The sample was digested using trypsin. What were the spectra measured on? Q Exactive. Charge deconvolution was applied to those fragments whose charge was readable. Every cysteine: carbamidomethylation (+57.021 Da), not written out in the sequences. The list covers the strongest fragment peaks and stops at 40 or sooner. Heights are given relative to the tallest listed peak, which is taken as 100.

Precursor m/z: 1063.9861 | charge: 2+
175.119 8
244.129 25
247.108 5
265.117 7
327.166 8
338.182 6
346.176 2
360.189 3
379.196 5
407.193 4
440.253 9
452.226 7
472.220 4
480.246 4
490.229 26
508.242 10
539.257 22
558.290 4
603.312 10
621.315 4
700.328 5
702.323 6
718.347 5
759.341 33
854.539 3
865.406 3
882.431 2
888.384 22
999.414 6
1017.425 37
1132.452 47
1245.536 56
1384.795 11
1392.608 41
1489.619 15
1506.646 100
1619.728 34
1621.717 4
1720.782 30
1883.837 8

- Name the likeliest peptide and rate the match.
  SGVYTINFLDEEGYSNYR (99%)

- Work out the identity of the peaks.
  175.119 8 y1
244.129 25 b3
247.108 5 YT-H2O internal
265.117 7 YT internal
327.166 8 ?
338.182 6 y2
346.176 2 ?
360.189 3 ?
379.196 5 a4
407.193 4 b4
440.253 9 ?
452.226 7 y3
472.220 4 ?
480.246 4 a5
490.229 26 b5-H2O
508.242 10 b5
539.257 22 y4
558.290 4 ?
603.312 10 b6-H2O
621.315 4 ?
700.328 5 ?
702.323 6 y5
718.347 5 b7-NH3
759.341 33 y6
854.539 3 ?
865.406 3 b8-NH3
882.431 2 b8
888.384 22 y7
999.414 6 y8-H2O
1017.425 37 y8
1132.452 47 y9
1245.536 56 y10
1384.795 11 ?
1392.608 41 y11
1489.619 15 y12-NH3
1506.646 100 y12
1619.728 34 y13
1621.717 4 ?
1720.782 30 y14
1883.837 8 y15

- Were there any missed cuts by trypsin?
  The peptide contains none.

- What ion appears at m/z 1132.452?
  m/z 1132.452, ion y9, the last 9 residues (DEEGYSNYR), charge 1+.